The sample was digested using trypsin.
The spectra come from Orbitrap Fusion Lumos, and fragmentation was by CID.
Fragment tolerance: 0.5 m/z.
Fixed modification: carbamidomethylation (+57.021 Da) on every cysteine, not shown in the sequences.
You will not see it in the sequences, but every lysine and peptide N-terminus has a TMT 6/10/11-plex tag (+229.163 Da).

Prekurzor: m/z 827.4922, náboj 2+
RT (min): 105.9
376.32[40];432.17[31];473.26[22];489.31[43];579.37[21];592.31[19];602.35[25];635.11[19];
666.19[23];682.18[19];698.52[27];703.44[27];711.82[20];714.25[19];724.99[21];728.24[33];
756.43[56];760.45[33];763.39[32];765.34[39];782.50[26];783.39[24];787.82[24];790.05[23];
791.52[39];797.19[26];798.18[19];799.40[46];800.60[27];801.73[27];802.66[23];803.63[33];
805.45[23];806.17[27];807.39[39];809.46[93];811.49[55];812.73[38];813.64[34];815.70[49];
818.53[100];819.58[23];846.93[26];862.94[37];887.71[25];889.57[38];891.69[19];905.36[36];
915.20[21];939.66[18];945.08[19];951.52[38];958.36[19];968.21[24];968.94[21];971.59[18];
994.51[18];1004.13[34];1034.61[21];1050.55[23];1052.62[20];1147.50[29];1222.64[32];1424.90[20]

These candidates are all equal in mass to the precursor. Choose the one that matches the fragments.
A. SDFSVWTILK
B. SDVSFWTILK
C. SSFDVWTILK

Selected: A, SDFSVWTILK.

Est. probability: 0.99
Annotation: 376.32 [y1 +K], 489.31 [y2 +L], 602.35 [y3 +I], 703.44 [y4 +T], 889.57 [y5 +W], 1222.64 [y8 +FSV], 432.17 [b2 +SD], 579.37 [b3 +F], 666.19 [b4 +S], 765.34 [b5 +V], 951.52 [b6 +W], 1052.62 [b7 +T], 971.59 [y6-NH3], 1147.50 [b8-H2O], 818.53 [p-H2O(2+)]